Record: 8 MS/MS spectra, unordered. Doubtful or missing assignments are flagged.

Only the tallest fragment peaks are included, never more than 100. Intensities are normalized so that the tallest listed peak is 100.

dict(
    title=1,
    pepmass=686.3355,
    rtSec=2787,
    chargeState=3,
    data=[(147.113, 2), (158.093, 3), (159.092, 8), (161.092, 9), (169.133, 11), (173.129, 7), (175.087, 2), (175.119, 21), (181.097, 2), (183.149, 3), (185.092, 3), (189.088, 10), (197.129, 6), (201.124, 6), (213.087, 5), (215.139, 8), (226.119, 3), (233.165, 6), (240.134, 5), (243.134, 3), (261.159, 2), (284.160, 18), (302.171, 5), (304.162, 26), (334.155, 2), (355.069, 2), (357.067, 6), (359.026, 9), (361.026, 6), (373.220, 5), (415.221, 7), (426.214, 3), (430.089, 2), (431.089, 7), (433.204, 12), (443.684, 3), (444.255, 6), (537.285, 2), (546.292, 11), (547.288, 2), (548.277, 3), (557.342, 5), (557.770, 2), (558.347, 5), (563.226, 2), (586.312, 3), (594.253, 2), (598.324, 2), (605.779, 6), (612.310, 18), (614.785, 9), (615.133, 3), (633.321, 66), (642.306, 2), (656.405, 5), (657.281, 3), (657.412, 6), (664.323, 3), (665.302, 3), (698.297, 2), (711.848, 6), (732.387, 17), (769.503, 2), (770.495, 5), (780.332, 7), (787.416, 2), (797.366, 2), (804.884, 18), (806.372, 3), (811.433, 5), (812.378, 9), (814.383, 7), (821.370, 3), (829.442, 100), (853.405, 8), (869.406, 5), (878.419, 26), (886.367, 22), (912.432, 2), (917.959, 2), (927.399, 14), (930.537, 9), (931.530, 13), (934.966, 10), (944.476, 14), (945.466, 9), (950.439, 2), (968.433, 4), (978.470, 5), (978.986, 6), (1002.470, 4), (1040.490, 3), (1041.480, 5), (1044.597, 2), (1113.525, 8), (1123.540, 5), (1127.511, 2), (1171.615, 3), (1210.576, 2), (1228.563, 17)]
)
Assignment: TSIFWNDVKDPVSIEER with a sodium ion in place of a proton (+21.982 Da) (unlocalised), 90%
Matched peaks: y1-NH3+ = 158.093, imm(W) = 159.092, a2+ = 161.092, int(PV-CO) = 169.133, int(SI-CO) = 173.129, y1+ = 175.119, int(DP-CO) = 185.092, b2+ = 189.088, int(PV) = 197.129, int(SI) = 201.124, int(DP) = 213.087, int(IE-CO) = 215.139, int(IF-CO) = 233.165, int(IE) = 243.134, int(IF) = 261.159, b3-H2O+ = 284.160, b3+ = 302.171, y2+ = 304.162, int(FW) = 334.155, y7++ = 415.221, y3+ = 433.204, y4+ = 546.292, y10++ = 586.312, b10-H2O++ = 605.779, b10++ = 614.785, y5+ = 633.321, y12++ = 711.848, y6+ = 732.387, y13++ = 804.884, y7-H2O+ = 811.433, y7+ = 829.442, y14-H2O++ = 869.406, y14++ = 878.419, b7+ = 886.367, y15++ = 934.966, y8+ = 944.476, y16++ = 978.470, b9+ = 1113.525, y10+ = 1171.615, b10+ = 1228.563

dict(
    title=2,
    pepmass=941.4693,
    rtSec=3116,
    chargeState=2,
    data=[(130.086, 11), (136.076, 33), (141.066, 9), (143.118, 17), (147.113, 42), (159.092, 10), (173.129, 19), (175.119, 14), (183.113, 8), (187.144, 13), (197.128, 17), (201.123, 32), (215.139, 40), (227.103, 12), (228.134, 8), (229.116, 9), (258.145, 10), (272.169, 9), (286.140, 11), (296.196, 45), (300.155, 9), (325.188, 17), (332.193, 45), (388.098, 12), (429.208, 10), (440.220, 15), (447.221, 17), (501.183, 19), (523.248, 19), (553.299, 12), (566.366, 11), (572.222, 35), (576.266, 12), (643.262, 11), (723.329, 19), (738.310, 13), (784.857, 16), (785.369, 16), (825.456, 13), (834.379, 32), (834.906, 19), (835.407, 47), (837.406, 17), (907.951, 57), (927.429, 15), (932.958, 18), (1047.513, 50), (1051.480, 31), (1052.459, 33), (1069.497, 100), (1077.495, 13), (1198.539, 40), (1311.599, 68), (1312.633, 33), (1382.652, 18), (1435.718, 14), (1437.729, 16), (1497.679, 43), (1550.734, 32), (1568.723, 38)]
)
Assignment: LTVADALEPVQFEDGQK with a sodium ion in place of a proton (+21.982 Da) (unlocalised), 90%
Matched peaks: y1-NH3+ = 130.086, y1+ = 147.113, int(TV-CO) = 173.129, int(TV-H2O) = 183.113, a2+ = 187.144, b2-H2O+ = 197.128, int(TV) = 201.123, b2+ = 215.139, int(VQ) = 228.134, y2-NH3+ = 258.145, int(VAD) = 286.140, b3-H2O+ = 296.196, int(DAL) = 300.155, int(PVQ) = 325.188, y3+ = 332.193, y4-H2O+ = 429.208, y4+ = 447.221, b6-H2O+ = 553.299, y5+ = 576.266, y6+ = 723.329, y14++ = 784.857, y7-NH3+ = 834.379, b8+ = 835.407, prec-NH3++ = 932.958, y9+ = 1047.513, y10+ = 1198.539, y11+ = 1311.599, y12+ = 1382.652, b13+ = 1435.718, y13+ = 1497.679, b14+ = 1550.734, y14+ = 1568.723

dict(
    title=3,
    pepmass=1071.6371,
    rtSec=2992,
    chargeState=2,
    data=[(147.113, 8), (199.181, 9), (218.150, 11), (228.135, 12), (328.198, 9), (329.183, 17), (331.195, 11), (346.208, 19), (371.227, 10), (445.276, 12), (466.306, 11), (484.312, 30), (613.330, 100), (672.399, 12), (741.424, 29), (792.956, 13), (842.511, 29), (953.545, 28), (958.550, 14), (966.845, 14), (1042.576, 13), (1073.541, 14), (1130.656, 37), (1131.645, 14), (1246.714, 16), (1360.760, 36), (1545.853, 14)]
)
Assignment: LIKEIK[Carbamidomethyl]NYIQGINLVQAK, 75%
Matched peaks: y1+ = 147.113, a2+ = 199.181, y2+ = 218.150, int(IN) = 228.135, y3-H2O+ = 328.198, y3-NH3+ = 329.183, y3+ = 346.208, int(IKE) = 371.227, y4+ = 445.276, b4-H2O+ = 466.306, b4+ = 484.312, y6+ = 672.399, b13++ = 792.956, y8+ = 842.511, y9-NH3+ = 953.545, y16++ = 958.550, y11+ = 1246.714, y12+ = 1360.760

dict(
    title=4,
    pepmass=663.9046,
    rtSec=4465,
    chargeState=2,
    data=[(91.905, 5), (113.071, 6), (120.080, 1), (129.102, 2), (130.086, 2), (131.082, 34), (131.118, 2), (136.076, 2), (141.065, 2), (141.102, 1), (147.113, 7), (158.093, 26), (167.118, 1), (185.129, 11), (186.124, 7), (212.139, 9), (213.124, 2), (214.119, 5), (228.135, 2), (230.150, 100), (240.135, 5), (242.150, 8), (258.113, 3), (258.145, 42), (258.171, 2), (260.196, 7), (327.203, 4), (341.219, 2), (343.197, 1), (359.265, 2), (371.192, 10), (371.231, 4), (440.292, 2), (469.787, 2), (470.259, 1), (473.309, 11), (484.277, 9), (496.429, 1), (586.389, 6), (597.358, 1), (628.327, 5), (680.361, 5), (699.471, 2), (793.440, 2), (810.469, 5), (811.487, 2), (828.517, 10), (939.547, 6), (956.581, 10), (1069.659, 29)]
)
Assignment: [Carbamidomethyl]-TVLQELINVLK, 70%
Matched peaks: y1-H2O+ = 129.102, y1-NH3+ = 130.086, a1+ = 131.082, y1+ = 147.113, int(NV-CO) = 186.124, int(NV) = 214.119, int(IN) = 228.135, a2+ = 230.150, b2-H2O+ = 240.135, int(LQ) = 242.150, b2+ = 258.145, y2+ = 260.196, int(INV) = 327.203, int(VLQ) = 341.219, y3+ = 359.265, int(LQE) = 371.192, b3+ = 371.231, y8-H2O++ = 469.787, int(VLQE) = 470.259, y4+ = 473.309, int(LQEL) = 484.277, y5+ = 586.389, b5+ = 628.327, y6+ = 699.471, y7-NH3+ = 811.487, y7+ = 828.517, y8-NH3+ = 939.547, y8+ = 956.581, y9+ = 1069.659

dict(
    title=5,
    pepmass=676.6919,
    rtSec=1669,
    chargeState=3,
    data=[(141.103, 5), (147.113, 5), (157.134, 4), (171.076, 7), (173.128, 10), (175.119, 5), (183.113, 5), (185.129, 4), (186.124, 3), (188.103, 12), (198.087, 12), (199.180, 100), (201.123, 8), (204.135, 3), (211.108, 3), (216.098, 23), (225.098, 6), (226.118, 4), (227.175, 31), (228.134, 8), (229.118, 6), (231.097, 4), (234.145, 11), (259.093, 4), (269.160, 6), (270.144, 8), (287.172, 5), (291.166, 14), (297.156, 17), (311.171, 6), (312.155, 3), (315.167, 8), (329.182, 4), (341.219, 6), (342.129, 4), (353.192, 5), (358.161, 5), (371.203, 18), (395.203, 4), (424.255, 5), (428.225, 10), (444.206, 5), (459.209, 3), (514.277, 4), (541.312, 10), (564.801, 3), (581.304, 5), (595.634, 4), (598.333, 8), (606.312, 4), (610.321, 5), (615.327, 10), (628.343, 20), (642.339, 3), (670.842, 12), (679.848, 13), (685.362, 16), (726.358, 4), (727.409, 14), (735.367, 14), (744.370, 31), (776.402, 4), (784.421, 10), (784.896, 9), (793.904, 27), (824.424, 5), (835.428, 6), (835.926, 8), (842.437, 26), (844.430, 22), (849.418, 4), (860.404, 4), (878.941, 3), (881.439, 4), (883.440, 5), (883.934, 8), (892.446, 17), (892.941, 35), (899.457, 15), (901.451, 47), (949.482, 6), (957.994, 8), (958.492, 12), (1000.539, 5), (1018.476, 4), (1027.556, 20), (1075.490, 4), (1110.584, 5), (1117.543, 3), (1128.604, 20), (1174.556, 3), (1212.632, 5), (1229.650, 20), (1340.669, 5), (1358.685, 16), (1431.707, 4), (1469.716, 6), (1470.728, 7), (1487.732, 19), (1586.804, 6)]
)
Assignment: LLNTVEETTK[Carbamidomethyl]DVSGLHSK, 50% or LLNTVEETTKD[Carbamidomethyl]VSGLHSK, 10% or LLNTVEETTKDVSGLH[Carbamidomethyl]SK, 5%
Matched peaks for the first candidate: y1+ = 147.113, int(TV-CO) = 173.128, int(TV-H2O) = 183.113, int(NT-CO) = 188.103, int(NT-H2O) = 198.087, a2+ = 199.180, int(TV) = 201.123, int(VE-H2O) = 211.108, int(NT) = 216.098, int(HS) = 225.098, b2+ = 227.175, int(LN) = 228.134, int(VE) = 229.118, int(ET) = 231.097, y2+ = 234.145, int(EE) = 259.093, int(TK[Carbamidomethyl]-H2O) = 269.160, int(TK[Carbamidomethyl]) = 287.172, int(NTV-H2O) = 297.156, int(LNT-H2O) = 311.171, int(NTV) = 315.167, int(LNT) = 329.182, b3+ = 341.219, y3-H2O+ = 353.192, int(VEE) = 358.161, y3+ = 371.203, int(SGLH) = 395.203, b4-H2O+ = 424.255, int(NTVE) = 444.206, int(TVEE) = 459.209, y9++ = 514.277, y5+ = 541.312, y10++ = 564.801, y11++ = 615.327, y6+ = 628.343, y12-H2O++ = 670.842, y12++ = 679.848, y7+ = 727.409, y14-H2O++ = 784.896, y14++ = 793.904, y8-H2O+ = 824.424, y15-H2O++ = 835.428, y15-H2O++ M+1 = 835.926, y8+ = 842.437, y15++ = 844.430, b8-NH3+ = 883.440, y16-H2O++ = 892.446, y16-NH3++ = 892.941, y16++ = 901.451, y17-NH3++ = 949.482, y17++ = 957.994, y17++ M+1 = 958.492, y9+ = 1027.556, y10-H2O+ = 1110.584, y10+ = 1128.604, y11-NH3+ = 1212.632, y11+ = 1229.650, y12-H2O+ = 1340.669, y12+ = 1358.685, y13-H2O+ = 1469.716, b13-NH3+ = 1470.728, y14+ = 1586.804

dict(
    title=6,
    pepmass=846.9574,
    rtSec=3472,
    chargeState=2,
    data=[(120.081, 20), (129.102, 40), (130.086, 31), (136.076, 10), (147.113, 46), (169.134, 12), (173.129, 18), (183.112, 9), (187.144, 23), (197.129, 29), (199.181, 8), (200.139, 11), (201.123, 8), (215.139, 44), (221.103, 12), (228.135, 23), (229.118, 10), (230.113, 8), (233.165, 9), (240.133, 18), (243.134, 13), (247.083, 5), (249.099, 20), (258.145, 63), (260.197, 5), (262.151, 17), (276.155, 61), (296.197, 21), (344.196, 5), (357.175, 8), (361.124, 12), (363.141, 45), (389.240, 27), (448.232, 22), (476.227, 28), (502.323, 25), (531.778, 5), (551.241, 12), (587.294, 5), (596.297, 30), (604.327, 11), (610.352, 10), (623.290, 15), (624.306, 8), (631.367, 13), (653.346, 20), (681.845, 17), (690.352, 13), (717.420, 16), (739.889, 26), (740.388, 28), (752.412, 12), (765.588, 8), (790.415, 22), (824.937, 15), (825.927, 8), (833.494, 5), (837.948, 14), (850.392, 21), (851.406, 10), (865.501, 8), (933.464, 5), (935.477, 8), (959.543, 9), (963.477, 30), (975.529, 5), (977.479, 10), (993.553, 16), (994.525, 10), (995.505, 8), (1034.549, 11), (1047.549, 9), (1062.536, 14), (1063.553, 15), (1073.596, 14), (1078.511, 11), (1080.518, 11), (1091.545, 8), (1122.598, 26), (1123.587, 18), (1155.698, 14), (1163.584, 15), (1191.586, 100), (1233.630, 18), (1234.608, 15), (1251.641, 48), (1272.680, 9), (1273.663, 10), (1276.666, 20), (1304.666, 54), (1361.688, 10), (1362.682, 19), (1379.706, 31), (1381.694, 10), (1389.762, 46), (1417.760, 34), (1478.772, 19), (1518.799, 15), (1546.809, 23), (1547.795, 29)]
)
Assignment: LTVQEEQIVELIEK with a sodium ion in place of a proton (+21.982 Da) (unlocalised), 90%
Matched peaks: y1-H2O+ = 129.102, y1-NH3+ = 130.086, y1+ = 147.113, int(TV-CO) = 173.129, int(TV-H2O) = 183.112, a2+ = 187.144, b2-H2O+ = 197.129, int(VQ-CO) = 200.139, int(TV) = 201.123, b2+ = 215.139, int(VQ) = 228.135, int(VE) = 229.118, int(EL) = 243.134, y2-H2O+ = 258.145, y2+ = 276.155, b3-H2O+ = 296.197, int(VQE) = 357.175, y3+ = 389.240, y4+ = 502.323, y5+ = 631.367, y11-NH3++ = 681.845, y11++ = 690.352, y12++ = 739.889, y12++ M+1 = 740.388, y13++ = 790.415, prec-H2O++ = 837.948, b7+ = 850.392, a8+ = 935.477, b8+ = 963.477, a9+ = 1034.549, b9+ = 1062.536, y9+ = 1122.598, b10+ = 1191.586, y10-H2O+ = 1233.630, y10-NH3+ = 1234.608, y10+ = 1251.641, b11+ = 1304.666, y11-H2O+ = 1361.688, y11-NH3+ = 1362.682, y11+ = 1379.706, a12+ = 1389.762, b12+ = 1417.760, y12+ = 1478.772, a13+ = 1518.799, b13+ = 1546.809

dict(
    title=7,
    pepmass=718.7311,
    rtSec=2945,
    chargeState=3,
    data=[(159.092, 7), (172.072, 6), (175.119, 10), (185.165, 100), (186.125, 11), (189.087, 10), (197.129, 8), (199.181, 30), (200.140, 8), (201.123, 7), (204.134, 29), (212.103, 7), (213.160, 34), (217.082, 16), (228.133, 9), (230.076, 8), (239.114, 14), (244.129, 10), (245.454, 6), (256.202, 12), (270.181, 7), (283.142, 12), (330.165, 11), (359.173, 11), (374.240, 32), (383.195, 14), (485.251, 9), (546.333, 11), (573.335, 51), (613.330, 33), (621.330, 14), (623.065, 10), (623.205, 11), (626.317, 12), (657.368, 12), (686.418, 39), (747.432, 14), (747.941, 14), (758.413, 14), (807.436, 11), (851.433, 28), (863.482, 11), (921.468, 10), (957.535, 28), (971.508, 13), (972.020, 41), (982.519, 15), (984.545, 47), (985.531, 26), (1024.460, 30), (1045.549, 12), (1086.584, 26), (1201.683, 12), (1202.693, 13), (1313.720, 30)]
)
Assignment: VISELNGKNIED[Carbamidomethyl]VIAQGIGK, 40%
Matched peaks: a2+ = 185.165, y2-H2O+ = 186.125, y2+ = 204.134, b2+ = 213.160, int(GIG) = 228.133, int(ISE) = 330.165, y4+ = 374.240, y6+ = 573.335, y7+ = 686.418, y16++ = 863.482, y9+ = 957.535, y18++ = 971.508, y10+ = 1086.584, y12+ = 1313.720

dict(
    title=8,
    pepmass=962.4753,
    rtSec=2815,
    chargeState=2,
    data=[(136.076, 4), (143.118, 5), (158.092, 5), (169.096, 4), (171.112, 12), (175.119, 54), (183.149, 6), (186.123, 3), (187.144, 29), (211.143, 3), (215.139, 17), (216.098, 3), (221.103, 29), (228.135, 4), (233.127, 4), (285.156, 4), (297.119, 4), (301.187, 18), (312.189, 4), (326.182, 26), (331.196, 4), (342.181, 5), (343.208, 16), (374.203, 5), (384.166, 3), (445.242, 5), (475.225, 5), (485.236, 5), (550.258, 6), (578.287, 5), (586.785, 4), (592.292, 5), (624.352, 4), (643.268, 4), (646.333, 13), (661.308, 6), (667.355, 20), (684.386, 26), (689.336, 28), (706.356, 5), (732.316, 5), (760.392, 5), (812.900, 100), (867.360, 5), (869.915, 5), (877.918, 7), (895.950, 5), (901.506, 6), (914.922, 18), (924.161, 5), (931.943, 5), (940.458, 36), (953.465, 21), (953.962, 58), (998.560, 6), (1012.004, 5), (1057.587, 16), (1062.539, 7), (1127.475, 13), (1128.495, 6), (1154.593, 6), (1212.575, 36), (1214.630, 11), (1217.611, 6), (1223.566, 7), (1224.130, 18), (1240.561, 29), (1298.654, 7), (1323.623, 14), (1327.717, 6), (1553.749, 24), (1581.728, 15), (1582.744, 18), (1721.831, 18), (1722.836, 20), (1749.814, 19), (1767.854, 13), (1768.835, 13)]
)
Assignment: none found

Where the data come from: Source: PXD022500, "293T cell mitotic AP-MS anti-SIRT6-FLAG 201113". The sample under study is from Homo sapiens. Experimental condition: strain: HEK293T; material: cells; treatment: paclitaxel (mitotic arrest); time: mitosis; medium: DMEM with 10% fetal bovine serum; extract: anti-FLAG immunoprecipitation, in-gel digest. The peptides come from proteins digested with trypsin. The instrument was Q Exactive HF, and the fragmentation method was HCD.